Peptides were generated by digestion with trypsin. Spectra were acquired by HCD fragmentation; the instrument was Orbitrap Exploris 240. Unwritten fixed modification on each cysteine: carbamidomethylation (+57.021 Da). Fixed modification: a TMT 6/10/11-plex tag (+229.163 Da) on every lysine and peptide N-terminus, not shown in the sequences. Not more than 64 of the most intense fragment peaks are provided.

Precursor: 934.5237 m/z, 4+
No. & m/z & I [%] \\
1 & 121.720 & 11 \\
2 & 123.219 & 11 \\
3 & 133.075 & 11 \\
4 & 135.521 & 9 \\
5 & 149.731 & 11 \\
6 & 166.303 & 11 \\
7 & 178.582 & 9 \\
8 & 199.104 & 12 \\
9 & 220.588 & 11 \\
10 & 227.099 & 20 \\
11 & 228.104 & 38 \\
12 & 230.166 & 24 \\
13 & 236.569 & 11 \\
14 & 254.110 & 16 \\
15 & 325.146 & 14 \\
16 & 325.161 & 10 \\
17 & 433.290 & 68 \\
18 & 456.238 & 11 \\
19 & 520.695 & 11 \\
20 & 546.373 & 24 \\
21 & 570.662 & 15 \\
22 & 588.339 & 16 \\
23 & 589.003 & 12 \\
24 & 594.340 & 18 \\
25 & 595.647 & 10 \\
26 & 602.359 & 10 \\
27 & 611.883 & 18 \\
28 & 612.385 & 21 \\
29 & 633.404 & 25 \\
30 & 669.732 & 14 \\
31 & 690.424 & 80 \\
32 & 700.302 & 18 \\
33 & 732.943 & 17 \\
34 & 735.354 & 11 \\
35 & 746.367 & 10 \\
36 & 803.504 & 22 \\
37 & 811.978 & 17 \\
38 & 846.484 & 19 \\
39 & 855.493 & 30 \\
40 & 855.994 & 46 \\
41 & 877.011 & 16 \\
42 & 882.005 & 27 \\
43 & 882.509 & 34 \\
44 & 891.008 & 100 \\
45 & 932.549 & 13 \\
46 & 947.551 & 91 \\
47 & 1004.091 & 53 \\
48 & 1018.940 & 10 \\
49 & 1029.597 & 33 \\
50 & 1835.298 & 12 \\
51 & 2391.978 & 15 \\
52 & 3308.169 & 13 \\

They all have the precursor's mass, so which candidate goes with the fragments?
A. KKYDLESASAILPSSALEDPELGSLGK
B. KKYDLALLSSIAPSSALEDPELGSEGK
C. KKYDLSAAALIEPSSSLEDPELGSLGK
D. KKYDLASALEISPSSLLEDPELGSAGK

A
b and y ion matches: 17 for A, 3 for B, 8 for C and 4 for D.

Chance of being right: 99%
Peak labels:
mz,ion
891.008,b10(2+)
947.551,b11(2+)
690.424,y5
433.290,y2
1004.091,b12(2+)
855.994,b9(2+)+i
882.509,b10-H2O(2+)+i
1029.597,y8
855.493,b9(2+)
882.005,b10-H2O(2+)
633.404,y4
546.373,y3
230.166,tag ion
803.504,y6
612.385,b4(2+)+i
227.099,internal PE
846.484,b9-H2O(2+)
594.340,b10(3+)
611.883,b4(2+)
811.978,b8(2+)
732.943,b6(2+)
570.662,b9(3+)
669.732,b12(3+)
932.549,y7
199.104,internal PE-CO
456.238,internal PSSAL